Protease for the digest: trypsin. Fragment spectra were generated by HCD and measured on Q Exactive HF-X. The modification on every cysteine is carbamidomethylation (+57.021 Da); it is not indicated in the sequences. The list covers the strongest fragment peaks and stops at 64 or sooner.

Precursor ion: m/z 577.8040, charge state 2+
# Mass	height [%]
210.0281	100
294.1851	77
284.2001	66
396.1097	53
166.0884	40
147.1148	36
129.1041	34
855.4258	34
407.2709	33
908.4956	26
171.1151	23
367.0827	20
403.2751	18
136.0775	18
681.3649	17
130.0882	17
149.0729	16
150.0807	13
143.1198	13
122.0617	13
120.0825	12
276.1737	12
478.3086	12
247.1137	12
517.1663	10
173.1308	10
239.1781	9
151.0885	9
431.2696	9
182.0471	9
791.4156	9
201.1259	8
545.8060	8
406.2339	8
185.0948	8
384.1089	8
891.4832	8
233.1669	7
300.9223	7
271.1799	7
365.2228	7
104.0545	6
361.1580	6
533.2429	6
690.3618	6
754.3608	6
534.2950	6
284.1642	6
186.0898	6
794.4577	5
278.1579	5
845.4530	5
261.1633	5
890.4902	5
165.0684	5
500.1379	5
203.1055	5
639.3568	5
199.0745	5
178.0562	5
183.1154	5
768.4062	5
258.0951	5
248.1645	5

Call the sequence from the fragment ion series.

Given a precursor m/z of 577.8040 and a charge of 2+, the neutral mass equals 1153.593 Da.

Here is the y series, read from the C-terminus and starting from water plus a proton (19.018):
y1 147.1148: +128.0970 = K
y2 248.1645: +101.0497 = T
y4 406.2339: +158.0694 = possibly A + S, or G + T (order not shown)
y5 534.2950: +128.0611 = Q
y6 681.3649: +147.0699 = F
y7 794.4577: +113.0928 = L/I
y8 908.4956: +114.0379 = N
From the final y ion to the full peptide (MH+): 246.11 = possibly M(+15.99) + V (order not shown)

Reading the b ions from the N-terminus, with a proton (1.007) as the start:
b2 247.1137: +246.1064 = possibly M(+15.99) + V (order not shown)
b3 361.1580: +114.0443 = N

Putting the steps together: <246.1064>NLFQ<158.0694>TK. This is not a full sequence. L stands for leucine or isoleucine, which have the same mass.

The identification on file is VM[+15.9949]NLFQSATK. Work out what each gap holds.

VM[+15.9949] weighs 246.104, for the gap of 246.1064.
SA weighs 158.069, for the gap of 158.0694.
Peptide mass: 1153.580 Da (calculated).

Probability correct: 99%
Fragment ions:
- y_1+, 147.1148
- y_2+, 248.1645
- y_4+, 406.2339
- y_5+, 534.2950
- y_6+, 681.3649
- y_7+, 794.4577
- y_8+, 908.4956
- b_2+, 247.1137
- b_3+, 361.1580
- y_1-H2O+, 129.1041
- y_1-NH3+, 130.0882
- y_8-H2O+, 890.4902
- b_2-CH4SO+, 183.1154
- precursor-CH4SO++, 545.8060
- imm. M, 104.0545
- imm. F, 120.0825